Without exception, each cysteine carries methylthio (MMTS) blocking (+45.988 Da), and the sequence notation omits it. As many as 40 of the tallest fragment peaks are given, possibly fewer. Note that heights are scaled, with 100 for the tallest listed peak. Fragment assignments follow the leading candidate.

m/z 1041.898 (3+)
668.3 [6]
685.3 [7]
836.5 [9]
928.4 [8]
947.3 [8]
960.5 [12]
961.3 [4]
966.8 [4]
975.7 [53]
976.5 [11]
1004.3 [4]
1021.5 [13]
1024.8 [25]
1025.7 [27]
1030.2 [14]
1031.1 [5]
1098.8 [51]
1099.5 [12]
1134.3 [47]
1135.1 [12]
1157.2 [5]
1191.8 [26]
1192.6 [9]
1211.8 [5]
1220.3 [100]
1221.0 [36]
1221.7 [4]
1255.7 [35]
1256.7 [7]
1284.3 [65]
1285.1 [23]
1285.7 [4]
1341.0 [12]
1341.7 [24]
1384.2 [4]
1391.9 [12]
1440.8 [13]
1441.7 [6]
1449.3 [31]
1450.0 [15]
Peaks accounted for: y7 = 836.5, y9 = 1021.5, y18²⁺ = 975.7, y19²⁺ = 1024.8, y20²⁺ = 1098.8, y21²⁺ = 1134.3, y22²⁺ = 1191.8, y23²⁺ = 1220.3, y24²⁺ = 1255.7, y25²⁺ = 1284.3, y26²⁺ = 1341.7, y27²⁺ = 1391.9, y28²⁺ = 1449.3, b7 = 685.3, b10 = 928.4, b7-NH3 = 668.3
Candidate: IIDTNGAGDAFVGGYLAQLILGKPYQTSIK - 0.90
Explained intensity: 67%; Bonds covered: 13 of 29; Protein match: Adenosine kinase (BEMITA_LOCUS7970, A0A9P0G433); Protein positions: 293-322; Neutral mass: 3122.672 Da

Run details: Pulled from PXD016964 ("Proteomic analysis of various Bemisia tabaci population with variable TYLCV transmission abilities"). Taxonomy: Bemisia tabaci. The sample: material: whole adult insects; medium: cotton seedlings. The proteins underwent trypsin digestion. Instrument = LTQ Orbitrap Velos. Fragment masses are of low resolution, good to about 0.5 m/z.